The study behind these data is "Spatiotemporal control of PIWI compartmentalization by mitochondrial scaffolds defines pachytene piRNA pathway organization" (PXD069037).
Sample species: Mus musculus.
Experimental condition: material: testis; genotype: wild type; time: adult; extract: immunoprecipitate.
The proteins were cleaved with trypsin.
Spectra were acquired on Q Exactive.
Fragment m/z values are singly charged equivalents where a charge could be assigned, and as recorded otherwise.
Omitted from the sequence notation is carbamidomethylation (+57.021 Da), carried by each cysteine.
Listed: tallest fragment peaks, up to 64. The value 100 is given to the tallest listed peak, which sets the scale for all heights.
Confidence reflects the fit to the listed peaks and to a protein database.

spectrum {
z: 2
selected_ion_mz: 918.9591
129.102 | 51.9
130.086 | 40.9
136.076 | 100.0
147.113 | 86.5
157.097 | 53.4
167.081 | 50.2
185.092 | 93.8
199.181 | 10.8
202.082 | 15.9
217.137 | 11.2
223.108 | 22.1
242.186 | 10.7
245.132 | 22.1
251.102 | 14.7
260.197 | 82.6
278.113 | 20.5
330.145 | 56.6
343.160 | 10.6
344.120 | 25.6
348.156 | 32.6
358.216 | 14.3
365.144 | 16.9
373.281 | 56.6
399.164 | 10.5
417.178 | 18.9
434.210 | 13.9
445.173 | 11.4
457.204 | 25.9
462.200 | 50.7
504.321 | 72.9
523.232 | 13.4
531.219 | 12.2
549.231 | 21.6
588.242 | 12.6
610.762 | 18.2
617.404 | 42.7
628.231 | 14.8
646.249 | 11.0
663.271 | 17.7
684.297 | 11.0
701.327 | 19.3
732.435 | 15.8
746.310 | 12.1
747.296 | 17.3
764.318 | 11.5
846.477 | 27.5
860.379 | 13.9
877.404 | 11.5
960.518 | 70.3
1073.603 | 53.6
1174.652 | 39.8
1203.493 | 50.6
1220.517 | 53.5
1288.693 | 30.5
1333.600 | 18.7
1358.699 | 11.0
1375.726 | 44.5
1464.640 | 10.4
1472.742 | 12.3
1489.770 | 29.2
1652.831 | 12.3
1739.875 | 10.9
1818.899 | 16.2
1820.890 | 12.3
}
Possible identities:
* PSYNSNTLNNDIMLIK (prob. 99%)
Intensity explained: 91%
Bonds covered: 15 of 15
Protein: Serine protease 1 (PRSS1, P00760)
Protein positions: 97-112
Observed mass: 1835.904 Da
Specificity: one end was not made by the enzyme
Order not fixed by the main ion series: none
Assignments: 129.102: y1-H2O, 130.086: y1-NH3, 136.076: imm Y, 147.113: y1, 157.097: a2, 167.081: b2-H2O, 185.092: b2, 202.082: int NS, 217.137: int IM-CO, 223.108: int SY-CO, 242.186: y2-H2O, 245.132: int IM, 251.102: int SY, 260.197: y2, 278.113: int YN, 330.145: b3-H2O, 343.160: int NDI, 344.120: int NND, 348.156: b3, 358.216: int IML, 365.144: int SYN, 373.281: y3, 445.173: b4-NH3, 457.204: int LNND, 462.200: b4, 504.321: y4, 531.219: b5-H2O, 549.231: b5, 617.404: y5, 646.249: b6-NH3, 663.271: b6, 732.435: y6, 746.310: b7-H2O, 747.296: b7-NH3, 764.318: b7, 846.477: y7, 860.379: b8-NH3, 877.404: b8, 960.518: y8, 1073.603: y9, 1174.652: y10, 1203.493: b11-NH3, 1220.517: b11, 1288.693: y11, 1333.600: b12, 1358.699: y12-NH3, 1375.726: y12, 1464.640: b13, 1472.742: y13-NH3, 1489.770: y13, 1652.831: y14, 1739.875: y15